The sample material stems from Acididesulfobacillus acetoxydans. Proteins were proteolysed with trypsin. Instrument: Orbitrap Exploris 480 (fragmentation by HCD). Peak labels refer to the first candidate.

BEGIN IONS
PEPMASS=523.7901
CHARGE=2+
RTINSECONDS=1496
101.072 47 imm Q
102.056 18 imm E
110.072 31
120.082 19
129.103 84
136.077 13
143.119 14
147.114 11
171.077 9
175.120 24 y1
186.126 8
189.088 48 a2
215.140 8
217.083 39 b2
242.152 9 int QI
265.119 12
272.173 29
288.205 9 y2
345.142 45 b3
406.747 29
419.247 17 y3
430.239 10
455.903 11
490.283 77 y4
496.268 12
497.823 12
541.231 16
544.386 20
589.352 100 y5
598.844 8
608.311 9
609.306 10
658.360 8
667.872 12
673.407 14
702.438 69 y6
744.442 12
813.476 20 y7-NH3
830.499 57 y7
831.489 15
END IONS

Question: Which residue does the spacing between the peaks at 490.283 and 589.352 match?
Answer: Difference 99.069, in line with valine (V) (residue mass 99.068).

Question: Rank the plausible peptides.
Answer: SEQIVAMLR (confidence 0.99)

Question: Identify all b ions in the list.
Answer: b2 and b3.

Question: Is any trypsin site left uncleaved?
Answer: No missed cleavages.

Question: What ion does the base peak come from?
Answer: Peak at m/z 589.352, assigned y5: the last 5 residues (VAMLR), charge 1+.

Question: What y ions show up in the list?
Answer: y1, y2, y3, y4, y5, y6 and y7.